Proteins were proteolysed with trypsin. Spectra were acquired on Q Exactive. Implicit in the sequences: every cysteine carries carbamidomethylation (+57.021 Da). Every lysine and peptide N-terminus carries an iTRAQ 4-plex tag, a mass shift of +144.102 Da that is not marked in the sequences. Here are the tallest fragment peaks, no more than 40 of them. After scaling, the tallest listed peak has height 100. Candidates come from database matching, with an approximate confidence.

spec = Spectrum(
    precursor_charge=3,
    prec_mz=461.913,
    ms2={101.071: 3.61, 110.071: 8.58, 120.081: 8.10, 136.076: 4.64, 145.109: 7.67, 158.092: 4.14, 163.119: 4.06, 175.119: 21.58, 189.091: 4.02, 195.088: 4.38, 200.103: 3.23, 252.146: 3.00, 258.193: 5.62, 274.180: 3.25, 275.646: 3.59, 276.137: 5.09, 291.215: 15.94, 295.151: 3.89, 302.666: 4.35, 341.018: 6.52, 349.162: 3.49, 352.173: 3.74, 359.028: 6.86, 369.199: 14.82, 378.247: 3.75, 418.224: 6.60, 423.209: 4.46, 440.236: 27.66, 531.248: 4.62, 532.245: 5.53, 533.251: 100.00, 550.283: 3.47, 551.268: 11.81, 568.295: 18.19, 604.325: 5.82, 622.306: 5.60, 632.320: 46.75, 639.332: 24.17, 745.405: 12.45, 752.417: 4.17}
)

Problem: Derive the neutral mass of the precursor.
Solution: (m/z − 1.00728) × 3 = 1382.717 Da.

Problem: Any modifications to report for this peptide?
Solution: No, none to report.

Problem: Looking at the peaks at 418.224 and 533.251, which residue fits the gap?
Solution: The two peaks differ by 115.027; this matches aspartate (D), residue mass 115.027.

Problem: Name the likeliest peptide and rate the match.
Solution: LCDVLAQAGHR
How sure: 99%
Next best: -

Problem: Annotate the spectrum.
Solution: y1+ at 175.119, y3+ at 369.199, y4+ at 440.236, y5+ at 568.295, y6+ at 639.332, y7+ at 752.417, b1+ at 258.193, b2+ at 418.224, b3+ at 533.251, b4+ at 632.320, b5+ at 745.405, y1-NH3+ at 158.092, y2-NH3+ at 295.151, y3-NH3+ at 352.173, y4-NH3+ at 423.209, y5-NH3+ at 551.268, y5-NH3++ at 276.137, y6-NH3+ at 622.306, a4+ at 604.325, GH internal at 195.088, AQ internal at 200.103, immonium Q at 101.071, immonium H at 110.071, tag ion at 145.109

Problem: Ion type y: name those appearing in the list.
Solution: y1, y3, y4, y5, y6 and y7.

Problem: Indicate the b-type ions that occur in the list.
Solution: b1, b2, b3, b4 and b5.